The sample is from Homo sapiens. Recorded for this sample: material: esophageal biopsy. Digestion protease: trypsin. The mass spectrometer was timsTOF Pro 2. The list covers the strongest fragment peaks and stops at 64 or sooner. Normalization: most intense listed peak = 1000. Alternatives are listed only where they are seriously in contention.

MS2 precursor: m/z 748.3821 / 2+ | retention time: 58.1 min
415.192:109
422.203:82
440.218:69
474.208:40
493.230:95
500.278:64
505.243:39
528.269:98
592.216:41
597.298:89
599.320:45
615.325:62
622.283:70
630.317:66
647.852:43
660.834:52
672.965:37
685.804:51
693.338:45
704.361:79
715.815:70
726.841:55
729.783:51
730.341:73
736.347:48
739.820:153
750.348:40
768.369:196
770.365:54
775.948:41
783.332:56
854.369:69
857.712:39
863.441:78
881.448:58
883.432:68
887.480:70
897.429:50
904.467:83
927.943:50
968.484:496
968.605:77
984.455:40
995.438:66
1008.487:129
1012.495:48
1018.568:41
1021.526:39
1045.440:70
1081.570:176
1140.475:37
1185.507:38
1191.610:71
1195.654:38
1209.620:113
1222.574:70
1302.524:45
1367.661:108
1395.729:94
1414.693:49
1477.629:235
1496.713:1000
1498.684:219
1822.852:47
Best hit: TGQQISLFQAM(+15.99)QK
Estimated confidence: 99%
Formula: C64H106N18O21S
Matched intensity: 27%
Bond coverage: 6 of 12
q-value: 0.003
Termini: one end was not made by the enzyme
Residues whose order the peaks leave open: T1-Q3, F8-A10, M11-K13
Peak identities: 968.484 is y8, 768.369 is y6, 1081.570 is y9, 1209.620 is y10, 415.192 is b4, 528.269 is b5, 597.298 is b6-H2O, 422.203 is y3, 1191.610 is y10-H2O, 500.278 is a5, 881.448 is y7, 660.834 is y11-NH3++